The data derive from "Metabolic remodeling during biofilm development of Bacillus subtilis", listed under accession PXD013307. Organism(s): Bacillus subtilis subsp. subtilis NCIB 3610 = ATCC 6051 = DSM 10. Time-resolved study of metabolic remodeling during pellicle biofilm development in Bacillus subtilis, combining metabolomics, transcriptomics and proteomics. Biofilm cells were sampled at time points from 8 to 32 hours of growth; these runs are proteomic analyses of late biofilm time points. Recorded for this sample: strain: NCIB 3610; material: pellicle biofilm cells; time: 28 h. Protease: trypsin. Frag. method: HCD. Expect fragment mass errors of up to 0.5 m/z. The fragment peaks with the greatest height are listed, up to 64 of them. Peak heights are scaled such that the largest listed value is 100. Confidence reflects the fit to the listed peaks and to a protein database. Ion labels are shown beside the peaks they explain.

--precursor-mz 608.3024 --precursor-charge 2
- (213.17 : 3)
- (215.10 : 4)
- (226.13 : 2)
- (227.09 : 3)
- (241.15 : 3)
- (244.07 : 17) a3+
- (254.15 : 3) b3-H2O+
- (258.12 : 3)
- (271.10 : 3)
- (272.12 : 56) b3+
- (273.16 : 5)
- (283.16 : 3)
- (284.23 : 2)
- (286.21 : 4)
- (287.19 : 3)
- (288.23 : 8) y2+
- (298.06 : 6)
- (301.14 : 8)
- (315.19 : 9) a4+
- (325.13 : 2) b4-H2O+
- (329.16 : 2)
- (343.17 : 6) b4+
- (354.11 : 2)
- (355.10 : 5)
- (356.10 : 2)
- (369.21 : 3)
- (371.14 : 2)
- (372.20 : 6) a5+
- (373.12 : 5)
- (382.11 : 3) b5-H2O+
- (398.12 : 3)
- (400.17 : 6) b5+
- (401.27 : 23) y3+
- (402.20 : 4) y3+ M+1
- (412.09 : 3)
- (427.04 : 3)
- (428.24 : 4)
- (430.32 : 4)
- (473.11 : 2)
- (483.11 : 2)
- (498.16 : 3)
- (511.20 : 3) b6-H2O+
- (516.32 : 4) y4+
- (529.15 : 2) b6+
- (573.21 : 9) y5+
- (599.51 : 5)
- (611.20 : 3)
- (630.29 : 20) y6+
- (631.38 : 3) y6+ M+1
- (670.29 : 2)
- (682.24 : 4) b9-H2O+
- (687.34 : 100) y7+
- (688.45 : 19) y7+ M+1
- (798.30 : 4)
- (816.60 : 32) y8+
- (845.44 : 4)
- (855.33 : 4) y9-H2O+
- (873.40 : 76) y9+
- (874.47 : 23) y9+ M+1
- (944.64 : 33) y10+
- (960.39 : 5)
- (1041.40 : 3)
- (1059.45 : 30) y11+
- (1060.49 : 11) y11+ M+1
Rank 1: GVDAGEGGGDIIR
Chance of being right: 99%
Modifications: none | Elemental formula: C49H82N16O20 | Calculated mass: 1214.5891 Da | Precursor error: +0.9 ppm | Measured neutral mass: 1214.590 Da